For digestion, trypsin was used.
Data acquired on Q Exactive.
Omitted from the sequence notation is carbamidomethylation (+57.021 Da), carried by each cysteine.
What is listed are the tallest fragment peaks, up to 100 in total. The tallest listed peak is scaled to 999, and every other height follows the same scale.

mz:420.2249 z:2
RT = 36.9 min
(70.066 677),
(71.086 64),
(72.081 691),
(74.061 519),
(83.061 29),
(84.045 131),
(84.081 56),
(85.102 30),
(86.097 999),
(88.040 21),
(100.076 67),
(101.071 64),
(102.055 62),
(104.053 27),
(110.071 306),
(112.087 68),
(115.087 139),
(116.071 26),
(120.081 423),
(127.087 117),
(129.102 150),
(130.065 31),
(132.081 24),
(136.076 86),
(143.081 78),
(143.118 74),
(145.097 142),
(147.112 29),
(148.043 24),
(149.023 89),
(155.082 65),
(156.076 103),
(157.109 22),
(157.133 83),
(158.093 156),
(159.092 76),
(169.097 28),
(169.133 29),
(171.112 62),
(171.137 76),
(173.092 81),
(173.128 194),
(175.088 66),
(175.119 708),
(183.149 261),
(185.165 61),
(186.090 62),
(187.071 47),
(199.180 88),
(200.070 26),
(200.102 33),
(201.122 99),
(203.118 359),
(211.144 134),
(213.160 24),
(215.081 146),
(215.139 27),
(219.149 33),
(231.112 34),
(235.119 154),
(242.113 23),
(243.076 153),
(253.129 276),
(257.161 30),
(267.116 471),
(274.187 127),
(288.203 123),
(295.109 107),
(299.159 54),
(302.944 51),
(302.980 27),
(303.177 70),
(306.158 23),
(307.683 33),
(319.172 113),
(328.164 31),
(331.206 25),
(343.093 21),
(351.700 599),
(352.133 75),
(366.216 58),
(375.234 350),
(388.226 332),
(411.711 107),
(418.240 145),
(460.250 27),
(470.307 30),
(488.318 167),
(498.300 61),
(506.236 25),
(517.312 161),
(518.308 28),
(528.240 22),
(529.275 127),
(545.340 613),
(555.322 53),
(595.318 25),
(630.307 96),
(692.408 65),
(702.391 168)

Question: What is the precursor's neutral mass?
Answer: Computed: 838.435 Da. Method: (m/z − 1.00728) × 2.

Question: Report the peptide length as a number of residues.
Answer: Its length is 7 residues.

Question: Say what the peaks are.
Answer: 72.081 = imm(V) | 74.061 = imm(T) | 86.097 = imm(L/I) | 104.053 = imm(M) | 112.087 = imm(R-NH3) | 120.081 = imm(F) | 157.109 = y1-H2O+ | 158.093 = y1-NH3+ | 175.119 = y1+ | 231.112 = b2-CH4SO+ | 257.161 = y2-NH3+ | 267.116 = a2+ | 274.187 = y2+ | 295.109 = b2+ | 352.133 = b3+ | 375.234 = y3+ | 388.226 = parent-CH4SO++ | 411.711 = parent-NH3++ | 470.307 = y4-H2O+ | 488.318 = y4+ | 545.340 = y5+ | 692.408 = y6+

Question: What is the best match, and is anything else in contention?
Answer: M(ox)FGLTVR (99%)
Looks chimeric with: AAADAQVLVVGSR [z=3] - 143.081 = b2+ | 319.172 = y3+ | 418.240 = y4+ | 517.312 = y5+ | 528.240 = b6+